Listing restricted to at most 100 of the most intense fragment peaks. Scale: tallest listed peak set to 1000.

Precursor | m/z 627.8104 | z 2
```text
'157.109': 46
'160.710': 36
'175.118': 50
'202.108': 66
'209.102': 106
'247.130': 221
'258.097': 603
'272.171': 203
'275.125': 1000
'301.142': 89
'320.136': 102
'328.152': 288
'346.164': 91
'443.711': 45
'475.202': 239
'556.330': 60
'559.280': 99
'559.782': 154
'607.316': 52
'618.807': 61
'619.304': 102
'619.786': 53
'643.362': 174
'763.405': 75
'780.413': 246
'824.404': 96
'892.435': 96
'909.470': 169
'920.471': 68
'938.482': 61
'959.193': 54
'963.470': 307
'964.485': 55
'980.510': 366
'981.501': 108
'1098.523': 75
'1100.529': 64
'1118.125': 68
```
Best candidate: HHAEHSAGRPR, confident
PTMs: none
Elemental formula: C51H79N23O15
Theoretical neutral mass: 1253.6126 Da
Precursor mass error: -5.1 ppm
Explained intensity: 69%
Bond coverage: 8 of 10
Neutral mass: 1253.606 Da
Stretches of unproven order: A7-R9
Explained peaks:
275.125,b2
980.510,y9
963.470,y9-NH3
328.152,b3-H2O
780.413,y7
475.202,b4
247.130,a2
272.171,y2
643.362,y6
909.470,y8
209.102,int. HA
619.304,parent-NH3(2+)
559.280,y10(2+)
892.435,y8-NH3
346.164,b3
763.405,y7-NH3
1100.529,y10-NH3
618.807,parent-H2O(2+)
556.330,y5
175.118,y1
157.109,y1-H2O

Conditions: Taxon: Rattus norvegicus. The digest was prepared with trypsin. Instrument = Q Exactive.